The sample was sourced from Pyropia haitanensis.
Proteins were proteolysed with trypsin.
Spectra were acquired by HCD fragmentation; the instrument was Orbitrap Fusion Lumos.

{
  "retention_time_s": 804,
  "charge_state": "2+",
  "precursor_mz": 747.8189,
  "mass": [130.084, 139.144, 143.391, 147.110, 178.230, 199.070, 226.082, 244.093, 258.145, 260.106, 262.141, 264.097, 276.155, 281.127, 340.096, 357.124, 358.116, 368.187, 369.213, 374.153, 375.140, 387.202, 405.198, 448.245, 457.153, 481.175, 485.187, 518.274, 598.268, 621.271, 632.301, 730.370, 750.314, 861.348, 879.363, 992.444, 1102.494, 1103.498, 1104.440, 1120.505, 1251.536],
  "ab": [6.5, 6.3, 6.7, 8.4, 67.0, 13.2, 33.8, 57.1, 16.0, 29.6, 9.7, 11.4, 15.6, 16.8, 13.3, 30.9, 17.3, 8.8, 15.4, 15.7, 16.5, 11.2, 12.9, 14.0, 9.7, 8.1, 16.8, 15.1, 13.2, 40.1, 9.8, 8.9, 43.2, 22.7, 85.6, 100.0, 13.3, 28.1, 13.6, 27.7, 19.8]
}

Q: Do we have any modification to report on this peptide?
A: No modification to report.

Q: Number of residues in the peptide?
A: 12 amino acid residues.

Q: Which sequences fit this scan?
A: ENMQLEESEEEK (0.99)

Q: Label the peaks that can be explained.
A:
- 147.110: y1 +K
- 276.155: y2 +E
- 405.198: y3 +E
- 621.271: y5 +SE
- 750.314: y6 +E
- 879.363: y7 +E
- 992.444: y8 +L
- 1120.505: y9 +Q
- 1251.536: y10 +M
- 244.093: b2 +EN
- 375.140: b3 +M
- 130.084: y1-NH3
- 258.145: y2-H2O
- 861.348: y7-H2O
- 1102.494: y9-H2O
- 226.082: b2-H2O
- 357.124: b3-H2O
- 485.187: b4-H2O
- 598.268: b5-H2O
- 260.106: internal-MQ

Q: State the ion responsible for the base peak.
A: The identity of the m/z 992.444 peak is y8: the last 8 residues (LEESEEEK), charge 1+.

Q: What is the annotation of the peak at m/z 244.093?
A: It is b2 at m/z 244.093: the first 2 residues (EN), charge 1+.